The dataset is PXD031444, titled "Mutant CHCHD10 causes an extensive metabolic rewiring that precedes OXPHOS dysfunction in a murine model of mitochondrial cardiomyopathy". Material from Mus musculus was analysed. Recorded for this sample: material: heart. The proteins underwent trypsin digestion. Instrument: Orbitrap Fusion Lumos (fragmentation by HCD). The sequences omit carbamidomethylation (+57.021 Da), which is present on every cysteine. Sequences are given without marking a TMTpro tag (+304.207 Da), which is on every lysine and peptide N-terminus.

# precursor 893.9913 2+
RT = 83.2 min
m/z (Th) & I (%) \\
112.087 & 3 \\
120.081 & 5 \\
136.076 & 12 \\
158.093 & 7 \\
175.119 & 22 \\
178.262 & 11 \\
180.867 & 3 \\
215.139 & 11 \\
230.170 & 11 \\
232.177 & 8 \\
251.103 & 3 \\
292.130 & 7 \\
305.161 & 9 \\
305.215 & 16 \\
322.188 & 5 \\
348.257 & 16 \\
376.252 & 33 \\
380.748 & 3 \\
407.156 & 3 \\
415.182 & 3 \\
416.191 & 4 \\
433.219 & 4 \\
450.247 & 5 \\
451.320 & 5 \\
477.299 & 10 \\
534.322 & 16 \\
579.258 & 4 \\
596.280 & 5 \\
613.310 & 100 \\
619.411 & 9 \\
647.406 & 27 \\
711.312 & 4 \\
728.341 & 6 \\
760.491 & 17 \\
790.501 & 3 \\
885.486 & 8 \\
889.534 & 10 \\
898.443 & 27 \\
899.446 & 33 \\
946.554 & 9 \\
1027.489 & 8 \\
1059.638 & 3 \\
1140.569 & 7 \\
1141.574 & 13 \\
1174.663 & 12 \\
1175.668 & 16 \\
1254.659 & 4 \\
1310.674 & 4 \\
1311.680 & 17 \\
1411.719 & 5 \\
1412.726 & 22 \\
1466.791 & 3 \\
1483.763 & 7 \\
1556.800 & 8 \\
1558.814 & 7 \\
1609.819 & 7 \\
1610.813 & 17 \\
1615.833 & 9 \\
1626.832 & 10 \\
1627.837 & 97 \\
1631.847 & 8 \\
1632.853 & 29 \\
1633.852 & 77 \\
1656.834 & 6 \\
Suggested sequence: ATGLIEGLDYQFR (prob. 0.99)
Precursor error: +5.3 ppm
Backbone bonds with an ion: 12 of 12
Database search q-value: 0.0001
Source protein: Titin (Ttn, A2ASS6)
Protein positions: 29607-29619
Peak assignments:
ion	m/z
y4	613.310
b1	376.252
y7	898.443
b4	647.406
y1	175.119
b5	760.491
a1	348.257
b3	534.322
whole tag	305.215
b9+i	1175.668
b9	1174.663
Y immonium	136.076
b6	889.534
b2	477.299
a4	619.411
y2-NH3	305.161
b7	946.554
y8	1027.489
int YQ	292.130
y1-NH3	158.093
y9	1140.569
y5	728.341
y2	322.188
y12	1411.719
F immonium	120.081
y4-NH3	596.280
y3	450.247
y11	1310.674
y3-NH3	433.219
y5-NH3	711.312
int DYQ	407.156
b8	1059.638
R-NH3 immonium	112.087
int EGLD	415.182